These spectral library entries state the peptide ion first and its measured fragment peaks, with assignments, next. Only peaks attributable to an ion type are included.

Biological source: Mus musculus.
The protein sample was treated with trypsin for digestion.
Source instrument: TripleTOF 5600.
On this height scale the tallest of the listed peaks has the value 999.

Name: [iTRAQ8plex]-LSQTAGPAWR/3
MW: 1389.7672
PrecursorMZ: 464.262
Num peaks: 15
158.092 226 y1-NH3+
175.117 711 y1+
226.118 167 AGP internal
305.210 342 intact tag
344.169 168 y2-NH3+
418.293 999 b1+
432.239 262 y3+
487.313 405 b2-H2O+
505.325 225 b2+
529.286 487 y4+
586.312 717 y5+
633.380 159 b3+
657.347 466 y6+
716.428 151 b4-H2O+
758.385 208 y7+
Confidence in the match: 0.99

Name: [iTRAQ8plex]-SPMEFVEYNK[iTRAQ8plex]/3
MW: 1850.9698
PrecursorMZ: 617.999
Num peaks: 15
136.074 454 Y immonium
305.210 190 intact tag
358.140 97 PME internal
392.243 789 b1+
451.317 694 y1+
548.338 101 y2-NH3+
565.356 295 y2+
620.344 254 b3+
710.411 93 y3-H2O+
721.386 218 a4+
728.432 209 y3+
749.378 999 b4+
857.469 209 y4+
896.438 439 b5+
995.510 163 b6+
Confidence in the match: 0.99

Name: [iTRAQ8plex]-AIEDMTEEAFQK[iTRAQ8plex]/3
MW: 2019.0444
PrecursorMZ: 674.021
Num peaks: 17
102.055 205 E immonium
104.053 116 M immonium
376.248 776 b1+
451.317 999 y1+
489.330 476 b2+
562.346 376 y2-NH3+
579.375 348 y2+
618.374 381 b3+
726.443 329 y3+
733.397 937 b4+
797.475 117 y4+
864.437 582 b5+
947.477 577 b6-H2O+
965.500 205 b6+
1094.524 210 b7+
1223.579 175 b8+
1294.613 204 b9+
Confidence in the match: 0.99

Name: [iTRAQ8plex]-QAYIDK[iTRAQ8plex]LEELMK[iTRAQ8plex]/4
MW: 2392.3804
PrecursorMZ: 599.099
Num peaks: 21
136.073 785 Y immonium
215.136 85 LE-CO internal
243.131 93 LE internal
259.091 70 EE internal
405.267 95 a1+
433.266 999 b1+
451.312 667 y1+
476.310 131 a2+
504.303 909 b2+
548.330 151 DK[iTRAQ8plex] internal
582.354 422 y2+
639.373 201 a3+
661.412 161 IDK[iTRAQ8plex] internal
667.366 559 b3+
695.433 112 y3+
780.454 79 b4+
824.484 157 y4+
849.977 75 b9++
895.478 301 b5+
1327.777 263 b6+
1569.913 80 b8+
Confidence in the match: 0.99